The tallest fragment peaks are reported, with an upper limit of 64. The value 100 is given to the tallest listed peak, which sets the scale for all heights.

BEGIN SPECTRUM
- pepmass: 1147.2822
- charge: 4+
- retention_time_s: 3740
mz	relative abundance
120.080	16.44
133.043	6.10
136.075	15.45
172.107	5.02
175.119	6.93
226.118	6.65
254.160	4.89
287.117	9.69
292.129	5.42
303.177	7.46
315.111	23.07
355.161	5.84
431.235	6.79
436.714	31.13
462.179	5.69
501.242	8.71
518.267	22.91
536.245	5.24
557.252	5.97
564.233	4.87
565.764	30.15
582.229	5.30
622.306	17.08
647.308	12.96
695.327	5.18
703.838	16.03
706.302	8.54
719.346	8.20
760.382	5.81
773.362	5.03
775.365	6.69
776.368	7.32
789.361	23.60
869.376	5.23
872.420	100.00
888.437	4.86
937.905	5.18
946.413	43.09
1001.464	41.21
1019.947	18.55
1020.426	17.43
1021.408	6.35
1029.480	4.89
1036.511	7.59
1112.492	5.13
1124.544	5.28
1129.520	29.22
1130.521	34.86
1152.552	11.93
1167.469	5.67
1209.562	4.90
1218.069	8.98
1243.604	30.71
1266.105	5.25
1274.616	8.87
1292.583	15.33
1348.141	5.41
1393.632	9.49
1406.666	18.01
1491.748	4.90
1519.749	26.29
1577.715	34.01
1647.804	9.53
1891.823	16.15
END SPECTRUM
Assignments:
872.42	y7
946.41	y16++
1130.52	b10
1577.72	y13
436.71	y7++
1243.60	b11
565.76	b10++
1129.52	y9
1519.75	b13
789.36	y13++
315.11	int PGC(cam)
518.27	y4
1019.95	y17++
1406.67	b12
622.31	b11++
120.08	imm. F
1891.82	y16
703.84	b12++
136.08	imm. Y
1292.58	y10
647.31	y5
1152.55	b21++
1647.80	b14
1393.63	y11
1218.07	b22++
1274.62	b23++
501.24	b9++
706.30	int PSTYQE
719.35	b6
303.18	y2
776.37	b7
175.12	y1
431.24	y3
775.37	y6
226.12	int PQ
133.04	imm. C(cam)
557.25	b10-NH3++
355.16	int PQE
760.38	b13++
462.18	int FPGC(cam)
292.13	int YQ
1348.14	b24++
1266.11	b23-NH3++
869.38	y14++
695.33	b12-NH3++
937.91	y16-NH3++
1209.56	b22-NH3++
1491.75	a13
254.16	b2
888.44	b15++
Leading candidate: RPSYTNGPQEIYIQQGN(-nh3)GIFGMIFPGC(cam)PSTYQEPQESQQR, 60%; alternatively other, 40%

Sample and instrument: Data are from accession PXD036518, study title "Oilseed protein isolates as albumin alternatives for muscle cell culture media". Experimental condition: organism: Glycine max; material: soybean protein isolate; extract: alkaline extraction, acid precipitation, soluble at pH 7.2, ultrafiltration 3 kDa. Digestion of the proteins employed trypsin. How were the spectra acquired? On Orbitrap Exploris 480, using HCD.